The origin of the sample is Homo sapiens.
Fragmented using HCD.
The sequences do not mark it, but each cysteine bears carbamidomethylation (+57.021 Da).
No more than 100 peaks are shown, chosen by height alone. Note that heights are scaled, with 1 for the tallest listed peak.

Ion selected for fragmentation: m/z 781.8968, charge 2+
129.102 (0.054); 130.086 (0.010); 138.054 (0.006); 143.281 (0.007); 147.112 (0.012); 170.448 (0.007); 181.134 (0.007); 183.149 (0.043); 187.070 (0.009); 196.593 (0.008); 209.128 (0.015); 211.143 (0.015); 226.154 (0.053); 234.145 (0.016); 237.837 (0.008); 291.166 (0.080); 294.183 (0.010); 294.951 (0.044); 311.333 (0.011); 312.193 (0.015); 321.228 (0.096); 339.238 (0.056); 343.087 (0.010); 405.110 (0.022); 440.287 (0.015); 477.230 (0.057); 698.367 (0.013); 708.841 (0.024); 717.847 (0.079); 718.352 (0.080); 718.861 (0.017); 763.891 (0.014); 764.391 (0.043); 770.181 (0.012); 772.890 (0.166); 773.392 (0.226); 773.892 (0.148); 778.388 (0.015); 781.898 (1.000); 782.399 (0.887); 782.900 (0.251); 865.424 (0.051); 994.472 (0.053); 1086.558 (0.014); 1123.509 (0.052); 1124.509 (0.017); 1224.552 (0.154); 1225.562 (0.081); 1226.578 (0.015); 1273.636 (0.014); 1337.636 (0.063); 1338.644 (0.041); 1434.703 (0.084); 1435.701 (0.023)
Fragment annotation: 147.11 (y1 +K) | 234.15 (y2 +S) | 291.17 (y3 +G) | 477.23 (y5 +GE) | 778.39 (y8 +STL) | 865.42 (y9 +S) | 994.47 (y10 +E) | 1123.51 (y11 +E) | 1224.55 (y12 +T) | 1337.64 (y13 +I) | 1434.70 (y14 +P) | 717.85 (y14++) | 226.15 (b2 +KP) | 339.24 (b3 +I) | 440.29 (b4 +T) | 698.37 (b6 +EE) | 1086.56 (b10) | 708.84 (b14++) | 129.10 (y1-H2O) | 130.09 (y1-NH3) | 209.13 (b2-NH3) | 321.23 (b3-H2O) | 772.89 (precursor-H2O++) | 773.39 (precursor-NH3++) | 781.90 (precursor++) | 183.15 (int. PI-CO) | 187.07 (int. GE) | 211.14 (int. PI) | 294.18 (int. PIT-H2O) | 312.19 (int. PIT) | 718.35 (y14++ M+1) | 718.86 (y14++ M+2) | 773.89 (precursor-NH3++ M+1) | 782.40 (precursor++ M+1) | 782.90 (precursor++ M+2) | 1124.51 (y11 M+1) | 1225.56 (y12 M+1) | 1338.64 (y13 M+1) | 1435.70 (y14 M+1)
Candidates, best first: {"KPITEESSTLGEGSK": "99%"}
Modified residues: none
Precursor mass error: -2.9 ppm
Matched intensity: 95%
Cleavages seen: 11 of 14
Taxon: Homo sapiens
Precursor neutral mass: 1561.779 Da
Residues whose order the peaks leave open: S8-L10, G11-E12